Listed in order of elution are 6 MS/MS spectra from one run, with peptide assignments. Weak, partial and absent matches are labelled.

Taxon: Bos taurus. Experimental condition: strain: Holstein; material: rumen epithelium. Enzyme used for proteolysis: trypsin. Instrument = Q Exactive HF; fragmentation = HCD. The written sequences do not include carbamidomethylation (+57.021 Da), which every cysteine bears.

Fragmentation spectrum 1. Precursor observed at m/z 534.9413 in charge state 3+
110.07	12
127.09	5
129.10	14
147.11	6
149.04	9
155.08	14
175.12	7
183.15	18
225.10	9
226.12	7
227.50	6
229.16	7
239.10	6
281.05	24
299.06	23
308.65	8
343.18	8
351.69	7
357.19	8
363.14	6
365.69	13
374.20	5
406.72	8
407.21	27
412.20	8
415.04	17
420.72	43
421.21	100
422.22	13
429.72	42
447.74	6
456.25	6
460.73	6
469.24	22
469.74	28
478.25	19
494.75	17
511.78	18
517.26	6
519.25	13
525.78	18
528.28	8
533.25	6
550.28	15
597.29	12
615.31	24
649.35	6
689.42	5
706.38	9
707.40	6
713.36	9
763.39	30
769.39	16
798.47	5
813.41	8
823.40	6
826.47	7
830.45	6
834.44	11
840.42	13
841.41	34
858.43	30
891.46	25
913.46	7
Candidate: KTGSPGSPGAGGVQSTSK - 99%
Precursor neutral mass: 1601.802 Da
Matched peaks: b10++ (420.72) | y8 (763.39) | y10 (891.46) | b7 (615.31) | y11++ (494.75) | b9 (769.39) | y5 (550.28) | y1-H2O (129.10) | y4 (422.22) | b10 (840.42) | b7-H2O (597.29) | y9 (834.44) | y7 (706.38) | b6 (528.28) | b10-NH3++ (412.20) | int. PGA (226.12) | y5-NH3 (533.25) | y6 (649.35) | y1 (147.11) | b10-NH3 (823.40) | b4 (374.20)

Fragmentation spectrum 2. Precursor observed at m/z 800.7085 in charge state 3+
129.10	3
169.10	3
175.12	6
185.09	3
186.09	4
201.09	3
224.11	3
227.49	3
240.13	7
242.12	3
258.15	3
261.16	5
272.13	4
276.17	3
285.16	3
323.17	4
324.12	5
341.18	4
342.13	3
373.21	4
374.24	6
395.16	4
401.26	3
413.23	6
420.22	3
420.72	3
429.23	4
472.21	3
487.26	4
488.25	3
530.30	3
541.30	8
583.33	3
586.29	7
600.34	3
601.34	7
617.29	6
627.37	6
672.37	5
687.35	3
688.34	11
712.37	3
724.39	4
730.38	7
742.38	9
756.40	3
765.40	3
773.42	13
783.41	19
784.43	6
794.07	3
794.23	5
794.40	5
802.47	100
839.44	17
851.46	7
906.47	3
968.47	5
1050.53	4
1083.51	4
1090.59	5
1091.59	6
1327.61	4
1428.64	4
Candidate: VGTTVGQVCATDQDEPDTLHTR - 90%
Precursor neutral mass: 2399.104 Da
Matched peaks: y7 (839.44) | y6 (742.38) | b3-H2O (240.13) | y1 (175.12) | y3 (413.23) | y5 (627.37) | y8 (968.47) | y9 (1083.51) | b4-H2O (341.18) | b8-H2O (724.39) | y2 (276.17) | a2 (129.10) | b3 (258.15) | y7++ 13C (420.72) | y7++ (420.22)

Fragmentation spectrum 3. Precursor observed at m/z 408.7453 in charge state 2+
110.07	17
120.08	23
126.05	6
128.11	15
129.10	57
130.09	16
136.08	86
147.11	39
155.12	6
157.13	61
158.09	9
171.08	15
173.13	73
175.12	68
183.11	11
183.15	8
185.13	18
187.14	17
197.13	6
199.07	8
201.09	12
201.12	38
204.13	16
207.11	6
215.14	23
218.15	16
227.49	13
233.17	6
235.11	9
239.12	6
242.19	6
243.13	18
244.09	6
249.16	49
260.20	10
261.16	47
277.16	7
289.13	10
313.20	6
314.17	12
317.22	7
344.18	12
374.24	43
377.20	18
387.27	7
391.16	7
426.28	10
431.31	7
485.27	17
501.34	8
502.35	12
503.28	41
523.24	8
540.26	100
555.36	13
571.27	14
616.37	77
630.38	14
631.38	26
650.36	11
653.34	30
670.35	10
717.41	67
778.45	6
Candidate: VTLELGGK - 99%
Precursor neutral mass: 815.476 Da
Matched peaks: y6 (616.37) | a2 (173.13) | y7 (717.41) | y1-H2O (129.10) | y3 (261.16) | y4 (374.24) | y5 (503.28) | y1 (147.11) | b2 (201.12) | y5-H2O (485.27) | y2 (204.13) | y1-NH3 (130.09) | int. TLE (344.18) | b2-H2O (183.11)
Further peaks fit a co-eluting peptide: ALEALVAK, 2+, precursor 407.76. Ions: b2 (185.13) | y2 (218.15) | b3 (314.17) | y3 (317.22) | y5 (501.34) | y6 (630.38)

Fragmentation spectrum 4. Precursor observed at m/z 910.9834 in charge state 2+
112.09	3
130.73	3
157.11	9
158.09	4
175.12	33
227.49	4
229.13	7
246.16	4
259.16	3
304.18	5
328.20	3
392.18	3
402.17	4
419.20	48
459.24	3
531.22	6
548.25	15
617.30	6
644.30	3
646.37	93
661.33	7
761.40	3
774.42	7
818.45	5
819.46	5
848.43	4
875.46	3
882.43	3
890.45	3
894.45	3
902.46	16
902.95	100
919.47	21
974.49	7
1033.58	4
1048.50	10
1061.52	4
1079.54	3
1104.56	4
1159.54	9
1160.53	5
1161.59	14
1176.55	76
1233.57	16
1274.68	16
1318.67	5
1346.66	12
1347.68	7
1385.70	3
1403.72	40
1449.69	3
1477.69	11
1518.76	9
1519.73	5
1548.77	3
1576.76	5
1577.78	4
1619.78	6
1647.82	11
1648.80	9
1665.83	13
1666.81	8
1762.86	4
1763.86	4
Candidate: KFNEILEVSDGIMVAR - 55%; alternatively something unlisted - 45%
Precursor neutral mass: 1819.952 Da
Matched peaks: y6 (646.37) | y1 (175.12) | p-NH3++ (902.46) | y1-H2O (157.11) | y2-NH3 (229.13) | y2 (246.16) | y8 (848.43) | y1-NH3 (158.09) | y4-NH3 (459.24) | y3-NH3 (328.20) | immonium R-NH3 (112.09) | y7 (761.40)

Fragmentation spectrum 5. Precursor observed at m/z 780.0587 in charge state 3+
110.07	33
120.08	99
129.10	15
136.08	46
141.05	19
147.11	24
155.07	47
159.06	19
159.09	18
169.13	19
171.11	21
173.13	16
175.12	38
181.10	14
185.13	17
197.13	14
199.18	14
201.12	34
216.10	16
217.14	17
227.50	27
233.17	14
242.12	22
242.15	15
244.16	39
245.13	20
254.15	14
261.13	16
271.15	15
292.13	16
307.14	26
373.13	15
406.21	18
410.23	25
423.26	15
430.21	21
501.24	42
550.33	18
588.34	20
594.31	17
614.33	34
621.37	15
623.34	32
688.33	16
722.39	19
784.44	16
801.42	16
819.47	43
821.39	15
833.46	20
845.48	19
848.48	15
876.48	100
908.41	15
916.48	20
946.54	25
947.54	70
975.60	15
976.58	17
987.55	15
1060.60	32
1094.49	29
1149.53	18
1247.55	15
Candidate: VAMQDATAQMAMLQFISSGLPK - 60%; alternatively something unlisted - 40%
Precursor neutral mass: 2337.154 Da
Matched peaks: immonium F (120.08) | y2 (244.16) | y1 (147.11) | b2 (171.11) | b4 (430.21) | y8 (848.48) | y1-H2O (129.10) | y5-H2O++ (242.15)

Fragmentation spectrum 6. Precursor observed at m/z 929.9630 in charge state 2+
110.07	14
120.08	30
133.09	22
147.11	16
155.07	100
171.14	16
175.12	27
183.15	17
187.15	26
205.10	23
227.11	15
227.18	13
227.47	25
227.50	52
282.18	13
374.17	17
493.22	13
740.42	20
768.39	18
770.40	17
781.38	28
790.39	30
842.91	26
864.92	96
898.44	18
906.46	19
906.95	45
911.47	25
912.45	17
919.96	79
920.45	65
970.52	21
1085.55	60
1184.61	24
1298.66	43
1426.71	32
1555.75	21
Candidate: FGVEQNVDMVFASFIR - 99%
Precursor neutral mass: 1857.911 Da
Matched peaks: y9 (1085.55) | y11 (1298.66) | y12 (1426.71) | immonium F (120.08) | y1 (175.12) | y10 (1184.61) | b2 (205.10) | y13 (1555.75) | y8 (970.52)